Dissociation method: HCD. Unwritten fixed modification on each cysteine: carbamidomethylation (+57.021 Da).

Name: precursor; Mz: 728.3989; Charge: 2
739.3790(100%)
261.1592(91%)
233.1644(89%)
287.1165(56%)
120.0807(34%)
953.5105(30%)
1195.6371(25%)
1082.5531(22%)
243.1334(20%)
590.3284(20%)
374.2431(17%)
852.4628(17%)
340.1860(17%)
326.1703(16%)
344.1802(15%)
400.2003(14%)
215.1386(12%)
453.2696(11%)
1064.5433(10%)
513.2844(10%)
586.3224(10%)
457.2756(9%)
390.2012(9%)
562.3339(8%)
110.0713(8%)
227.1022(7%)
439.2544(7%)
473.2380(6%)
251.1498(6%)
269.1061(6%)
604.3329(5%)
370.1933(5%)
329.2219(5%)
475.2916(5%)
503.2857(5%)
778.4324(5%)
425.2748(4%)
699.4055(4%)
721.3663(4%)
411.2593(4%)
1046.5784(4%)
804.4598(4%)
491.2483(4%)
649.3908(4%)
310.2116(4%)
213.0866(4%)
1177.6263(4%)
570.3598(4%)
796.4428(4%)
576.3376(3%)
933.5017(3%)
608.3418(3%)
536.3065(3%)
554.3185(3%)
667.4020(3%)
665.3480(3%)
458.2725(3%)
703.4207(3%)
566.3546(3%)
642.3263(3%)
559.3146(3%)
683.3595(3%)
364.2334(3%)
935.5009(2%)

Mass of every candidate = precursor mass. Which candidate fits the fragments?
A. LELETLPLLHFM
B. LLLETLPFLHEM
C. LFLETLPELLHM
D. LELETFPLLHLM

(C)
Counting the matched b and y ions gives 3 for A, 1 for B, 14 for C and 3 for D.

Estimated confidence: secure
Interpreted peaks: 110.07 imm. H; 120.08 imm. F; 215.14 internal TL; 227.10 internal PE; 233.16 a2; 243.13 internal LE; 251.15 internal LH; 261.16 b2; 269.11 y2-H2O; 287.12 y2; 326.17 internal LET-H2O; 340.19 internal LPE; 344.18 internal LET; 364.23 internal LLH; 370.19 y6(2+); 374.24 b3; 390.20 internal FLE; 400.20 y3; 453.27 internal LPEL; 475.29 a4; 491.25 internal FLET; 503.29 b4; 513.28 y4; 576.34 a5; 586.32 b5-H2O; 590.33 internal PELLH; 604.33 b5; 642.33 y5; 699.41 b6-H2O; 721.37 y6-H2O; 739.38 y6; 852.46 y7; 935.50 y8-H2O; 953.51 y8; 1064.54 y9-H2O; 1082.55 y9; 1177.63 y10-H2O; 1195.64 y10